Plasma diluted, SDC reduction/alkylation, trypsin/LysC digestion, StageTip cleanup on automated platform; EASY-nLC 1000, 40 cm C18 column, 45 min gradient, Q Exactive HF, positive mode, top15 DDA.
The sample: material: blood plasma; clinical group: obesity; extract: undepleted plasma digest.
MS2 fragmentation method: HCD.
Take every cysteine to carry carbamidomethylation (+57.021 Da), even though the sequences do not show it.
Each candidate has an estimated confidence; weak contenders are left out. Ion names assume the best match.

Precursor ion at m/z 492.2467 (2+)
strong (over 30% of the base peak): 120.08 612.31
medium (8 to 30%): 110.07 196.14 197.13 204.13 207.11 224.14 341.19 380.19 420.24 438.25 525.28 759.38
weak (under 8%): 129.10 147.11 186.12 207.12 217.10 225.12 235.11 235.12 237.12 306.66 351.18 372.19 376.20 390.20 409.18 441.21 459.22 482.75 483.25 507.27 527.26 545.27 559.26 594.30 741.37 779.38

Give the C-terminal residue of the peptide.
The residue is lysine (K).

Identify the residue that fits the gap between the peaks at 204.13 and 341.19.
The step is 137.06; histidine (H) has residue mass 137.06 and matches it.

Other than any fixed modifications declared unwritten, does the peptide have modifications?
Yes. Modification list: cyclisation to pyroglutamate on the N-terminus.

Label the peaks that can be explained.
- y1 +K, 147.11
- y2 +G, 204.13
- y3 +H, 341.19
- y4 +P, 438.25
- y5 +S, 525.28
- y6 +S, 612.31
- y6++, 306.66
- y7 +F, 759.38
- y7++, 380.19
- b2 +[-17.0265]-QL, 225.12
- b3 +F, 372.19
- b4 +S, 459.22
- y1-H2O, 129.10
- y2-H2O, 186.12
- y4-H2O, 420.24
- y5-H2O, 507.27
- y6-H2O, 594.30
- y7-H2O, 741.37
- b2-H2O, 207.11
- b4-H2O, 441.21
- a2, 197.13
- parent-H2O++, 483.25
- int(PH-CO), 207.12
- int(FS-H2O), 217.10
- int(FS), 235.11
- int(PH), 235.12
- int(SSPH), 409.18
- imm H, 110.07
- imm F, 120.08

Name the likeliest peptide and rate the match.
[-17.0265]-QLFSSPHGK
Est. probability: 90%

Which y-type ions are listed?
y1, y2, y3, y4, y5, y6 and y7.

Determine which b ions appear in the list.
b2, b3 and b4.